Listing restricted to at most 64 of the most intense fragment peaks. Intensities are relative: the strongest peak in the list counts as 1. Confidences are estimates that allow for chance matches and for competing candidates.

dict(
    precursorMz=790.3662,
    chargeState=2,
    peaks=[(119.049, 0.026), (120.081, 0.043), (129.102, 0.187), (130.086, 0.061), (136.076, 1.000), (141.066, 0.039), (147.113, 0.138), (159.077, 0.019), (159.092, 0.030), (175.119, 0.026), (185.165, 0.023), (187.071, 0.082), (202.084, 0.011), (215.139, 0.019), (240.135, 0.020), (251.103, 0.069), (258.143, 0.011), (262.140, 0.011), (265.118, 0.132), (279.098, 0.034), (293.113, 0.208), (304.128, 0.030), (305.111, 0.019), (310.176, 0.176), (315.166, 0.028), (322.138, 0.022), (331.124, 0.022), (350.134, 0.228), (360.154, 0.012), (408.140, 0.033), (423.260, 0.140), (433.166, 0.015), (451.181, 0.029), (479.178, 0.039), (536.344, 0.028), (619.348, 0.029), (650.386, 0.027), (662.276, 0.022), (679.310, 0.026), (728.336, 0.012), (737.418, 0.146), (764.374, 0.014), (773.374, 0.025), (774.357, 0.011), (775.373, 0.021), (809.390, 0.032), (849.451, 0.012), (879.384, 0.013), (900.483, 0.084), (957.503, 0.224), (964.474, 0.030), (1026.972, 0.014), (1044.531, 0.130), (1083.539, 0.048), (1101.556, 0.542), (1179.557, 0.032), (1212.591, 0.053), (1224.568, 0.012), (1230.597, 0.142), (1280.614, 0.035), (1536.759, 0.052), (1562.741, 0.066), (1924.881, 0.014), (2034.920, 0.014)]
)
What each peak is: 129.10 = y1-H2O, 130.09 = y1-NH3, 136.08 = Imm-Y, 147.11 = y1, 159.08 = a2, 187.07 = b2, 251.10 = int. DY-CO, 265.12 = int. YE-CO, 279.10 = int. DY, 293.11 = int. YE, 322.14 = a3, 331.12 = int. DQS, 350.13 = b3, 408.14 = int. DYE, 451.18 = a4, 479.18 = b4, 764.37 = y7, 1083.54 = y10-H2O, 1101.56 = y10, 1212.59 = y11-H2O, 1230.60 = y11
Best hit: ADYEISHDQSSTVK
ID confidence: fairly high
Calculated mass: 1578.7162 Da
Precursor mass error: +1.1 ppm
Bonds covered: 5 of 13
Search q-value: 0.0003
Taxon: Nematostella vectensis
Neutral mass: 1578.718 Da

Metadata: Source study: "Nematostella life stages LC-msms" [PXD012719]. Taxonomy: Nematostella vectensis. Protease: trypsin. Source instrument: Q Exactive. These are deconvoluted peaks, so an ion of higher charge, the precursor included, can appear at its 1+ m/z.